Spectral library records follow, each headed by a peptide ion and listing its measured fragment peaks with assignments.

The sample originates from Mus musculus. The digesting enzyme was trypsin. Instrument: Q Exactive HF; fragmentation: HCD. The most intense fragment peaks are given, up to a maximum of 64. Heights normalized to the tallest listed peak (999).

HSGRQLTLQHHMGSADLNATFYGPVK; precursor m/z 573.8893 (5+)
<pre>
101.071 ... 86 "Q immonium"
102.055 ... 99
110.072 ... 402 "H immonium"
120.081 ... 458 "F immonium"
129.066 ... 151
129.102 ... 349 "y1-18"
130.086 ... 139 "y1-17"
136.076 ... 213 "Y immonium"
147.113 ... 305 "y1"
155.082 ... 67 "int(GP)"
169.134 ... 63
173.129 ... 69
187.144 ... 70
201.123 ... 121
213.428 ... 94
240.099 ... 106
343.234 ... 101 "y3"
400.257 ... 242 "y4"
423.232 ... 64
432.565 ... 104 "b11^3+"
440.215 ... 58
453.239 ... 96
524.256 ... 94 "b14^3+"
528.769 ... 70
542.285 ... 68
547.944 ... 57 "b15^3+"
561.032 ... 64
563.321 ... 339 "y5"
565.039 ... 79
565.318 ... 87
565.800 ... 197
567.959 ... 58
570.312 ... 63
579.811 ... 120 "b10^2+"
580.285 ... 162
586.282 ... 999 "b16^3+"
614.652 ... 76
623.982 ... 71 "b17^3+"
634.354 ... 87
643.377 ... 104
648.341 ... 84 "b11^2+"
656.323 ... 98
661.993 ... 176 "b18^3+"
665.383 ... 117
678.705 ... 304
698.409 ... 79
704.365 ... 119
708.013 ... 68
710.388 ... 342 "y6"
713.861 ... 59 "b12^2+"
714.371 ... 65
726.415 ... 72
729.911 ... 79
775.425 ... 68
780.423 ... 68 "b7"
810.395 ... 61
811.435 ... 270 "y7"
854.476 ... 66
878.919 ... 450 "b16^2+"
882.477 ... 114 "y8"
905.467 ... 168
935.463 ... 103 "b17^2+"
935.965 ... 133 "b17^2+ isotope"
992.491 ... 63 "b18^2+"
</pre>
ID confidence: very high, 99%

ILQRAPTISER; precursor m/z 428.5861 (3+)
<pre>
101.071 ... 234 "Q immonium"
102.055 ... 180 "E immonium"
110.072 ... 336
112.087 ... 46 "R-17 immonium"
120.081 ... 128
129.067 ... 64
129.102 ... 349
130.050 ... 28
130.086 ... 228
136.076 ... 225
143.118 ... 55
147.113 ... 334
149.045 ... 47
156.077 ... 69
158.093 ... 28 "y1-17"
159.092 ... 87
159.114 ... 26
167.056 ... 82
171.077 ... 27
173.129 ... 28 "int(IS-28)"
175.119 ... 197 "y1"
183.112 ... 26 "int(IS-18)"
197.129 ... 119
199.108 ... 26 "int(PT)"
199.181 ... 312 "a2"
201.124 ... 47 "int(IS)"
217.082 ... 40 "int(SE)"
223.156 ... 27
225.124 ... 55
227.176 ... 71 "b2"
234.144 ... 86
242.151 ... 52 "int(LQ)"
251.149 ... 80
341.020 ... 105
349.713 ... 27
350.697 ... 67
353.185 ... 28
359.028 ... 725
391.193 ... 156 "y3"
402.231 ... 27
407.236 ... 72
415.747 ... 43
435.234 ... 52
462.256 ... 70
465.261 ... 90 "y8^2+"
472.288 ... 79
489.770 ... 51
504.281 ... 372 "y4"
510.269 ... 50
511.774 ... 58
515.276 ... 46
520.285 ... 170 "y9-18^2+"
520.783 ... 214 "y9-17^2+"
529.292 ... 999 "y9^2+"
551.310 ... 27
552.777 ... 275
553.817 ... 80
576.827 ... 134 "y10-18^2+"
585.834 ... 973 "y10^2+"
605.328 ... 58 "y5"
648.355 ... 69
702.378 ... 73 "y6"
773.422 ... 88 "y7"
780.474 ... 52 "b7"
</pre>
ID confidence: very high, 99%